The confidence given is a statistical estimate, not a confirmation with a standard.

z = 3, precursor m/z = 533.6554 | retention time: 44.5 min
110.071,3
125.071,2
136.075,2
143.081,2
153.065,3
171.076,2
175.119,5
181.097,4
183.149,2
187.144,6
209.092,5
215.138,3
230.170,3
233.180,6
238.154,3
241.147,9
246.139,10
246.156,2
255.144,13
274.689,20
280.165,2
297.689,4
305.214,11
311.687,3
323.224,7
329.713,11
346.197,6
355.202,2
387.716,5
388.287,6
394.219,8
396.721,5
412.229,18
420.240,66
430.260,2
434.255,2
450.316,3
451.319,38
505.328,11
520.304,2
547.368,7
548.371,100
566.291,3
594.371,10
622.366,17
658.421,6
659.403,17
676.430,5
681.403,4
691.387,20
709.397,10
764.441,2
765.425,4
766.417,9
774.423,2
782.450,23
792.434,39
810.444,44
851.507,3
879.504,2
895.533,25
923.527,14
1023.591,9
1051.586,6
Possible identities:
#1 RPASPISTIQPK[TMTpro] (prob. 0.99)
Modified residues: a TMTpro tag on K12
Elemental formula: C65[13C]7H124N18[15N]2O20
Matched intensity: 71%
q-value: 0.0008
Protein's organism: Homo sapiens
Neutral mass: 1597.944 Da
Stretches of unproven order: R1-S4
Explained peaks: 451.319 -> y1, 548.371 -> y2, 274.689 -> y2++, 676.430 -> y3, 594.371 -> y8++, 412.229 -> b4, 255.144 -> b5++, 622.366 -> b6, 311.687 -> b6++, 709.397 -> b7, 355.202 -> b7++, 810.444 -> b8, 923.527 -> b9, 1051.586 -> b10, 658.421 -> y3-H2O, 659.403 -> y3-NH3, 394.219 -> b4-H2O, 246.139 -> b5-H2O++, 691.387 -> b7-H2O, 346.197 -> b7-H2O++, 792.434 -> b8-H2O, 396.721 -> b8-H2O++, 681.403 -> a7, 782.450 -> a8, 895.533 -> a9, 1023.591 -> a10, 187.144 -> internal TI-CO, 215.138 -> internal TI, 305.214 -> tag ion

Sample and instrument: The sample originates from Homo sapiens. Enzymatic digestion was performed using trypsin. How were the spectra acquired? On Orbitrap Exploris 480, using HCD.